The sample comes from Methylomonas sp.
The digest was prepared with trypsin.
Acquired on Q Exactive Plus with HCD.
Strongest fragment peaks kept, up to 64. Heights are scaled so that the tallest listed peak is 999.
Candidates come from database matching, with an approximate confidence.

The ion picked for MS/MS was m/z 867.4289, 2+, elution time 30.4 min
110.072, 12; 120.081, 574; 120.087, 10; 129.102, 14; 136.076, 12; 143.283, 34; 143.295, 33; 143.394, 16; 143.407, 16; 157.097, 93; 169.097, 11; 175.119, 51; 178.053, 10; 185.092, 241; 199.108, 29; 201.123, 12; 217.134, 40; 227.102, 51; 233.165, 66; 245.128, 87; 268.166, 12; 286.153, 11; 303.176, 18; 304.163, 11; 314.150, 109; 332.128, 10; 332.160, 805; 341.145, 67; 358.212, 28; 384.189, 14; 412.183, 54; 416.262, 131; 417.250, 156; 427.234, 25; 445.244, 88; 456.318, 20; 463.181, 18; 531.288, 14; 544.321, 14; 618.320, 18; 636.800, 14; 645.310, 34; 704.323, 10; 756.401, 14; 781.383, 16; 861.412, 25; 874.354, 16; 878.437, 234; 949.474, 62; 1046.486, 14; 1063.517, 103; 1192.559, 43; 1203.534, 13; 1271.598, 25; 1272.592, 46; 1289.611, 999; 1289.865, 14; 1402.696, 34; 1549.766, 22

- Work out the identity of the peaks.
  - y1, 175.119
- y2, 303.176
- y3, 416.262
- y4, 531.288
- y5, 618.320
- y6, 781.383
- y7, 878.437
- y8, 949.474
- y9, 1063.517
- y10, 1192.559
- y11, 1289.611
- y11^2+, 645.310
- y12, 1402.696
- y13, 1549.766
- b2, 185.092
- b3, 332.160
- b4, 445.244
- y2-NH3, 286.153
- y7-NH3, 861.412
- y9-NH3, 1046.486
- y11-H2O, 1271.598
- y11-NH3, 1272.592
- y11-NH3^2+, 636.800
- b3-H2O, 314.150
- b4-H2O, 427.234
- a2, 157.097
- a3, 304.163
- a4, 417.250
- internal-AP, 169.097
- internal-PE-CO, 199.108
- internal-PF-CO, 217.134
- internal-PE, 227.102
- internal-PF, 245.128
- internal-PEN, 341.145
- internal-PFI, 358.212
- internal-PENA, 412.183
- internal-PYSD, 463.181
- internal-PYSDIQ, 704.323
- imm. F, 120.081
- imm. Y, 136.076

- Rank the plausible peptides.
  SPFIPENAPYSDIQR
How sure: very high, 99%

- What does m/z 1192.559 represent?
  m/z 1192.559: y10, the last 10 residues (ENAPYSDIQR), charge 1+.

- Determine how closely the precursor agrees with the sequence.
  The calculated value is m/z 867.4283, and the resulting error is +0.7 ppm.

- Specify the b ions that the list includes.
  b2, b3 and b4.

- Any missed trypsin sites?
  It has none.